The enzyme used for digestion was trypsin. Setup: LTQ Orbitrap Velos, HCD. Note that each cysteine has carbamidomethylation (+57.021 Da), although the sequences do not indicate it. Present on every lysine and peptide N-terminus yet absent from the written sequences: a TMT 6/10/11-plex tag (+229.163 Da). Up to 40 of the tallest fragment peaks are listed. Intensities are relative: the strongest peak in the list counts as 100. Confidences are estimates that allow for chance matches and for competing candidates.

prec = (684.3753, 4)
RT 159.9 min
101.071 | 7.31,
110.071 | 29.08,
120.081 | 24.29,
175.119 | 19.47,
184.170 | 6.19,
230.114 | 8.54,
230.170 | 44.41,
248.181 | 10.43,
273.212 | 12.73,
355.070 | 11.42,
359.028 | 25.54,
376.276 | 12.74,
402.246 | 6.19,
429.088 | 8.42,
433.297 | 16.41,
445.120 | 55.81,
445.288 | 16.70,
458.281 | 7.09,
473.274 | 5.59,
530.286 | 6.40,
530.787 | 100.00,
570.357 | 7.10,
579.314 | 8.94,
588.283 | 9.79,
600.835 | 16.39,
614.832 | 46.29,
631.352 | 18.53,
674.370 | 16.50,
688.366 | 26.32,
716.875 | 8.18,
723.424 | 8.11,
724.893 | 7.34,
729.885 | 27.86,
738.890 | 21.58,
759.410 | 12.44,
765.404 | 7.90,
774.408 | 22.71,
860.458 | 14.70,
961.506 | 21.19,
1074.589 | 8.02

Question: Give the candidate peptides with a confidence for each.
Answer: NEDKDPAFTALLTTQTQVQR
Confidence: 99%

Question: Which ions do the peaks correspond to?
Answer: y1 = 175.119, y3 = 402.246, y5 = 631.352, y6 = 759.410, y7 = 860.458, y8 = 961.506, y9 = 1074.589, b3 = 588.283, b4^2+ = 473.274, b5^2+ = 530.787, b6^2+ = 579.314, b7^2+ = 614.832, b8^2+ = 688.366, b9^2+ = 738.890, b10^2+ = 774.408, b9-H2O^2+ = 729.885, b10-H2O^2+ = 765.404, internal-TQ = 230.114, immonium Q = 101.071, immonium F = 120.081, intact tag = 230.170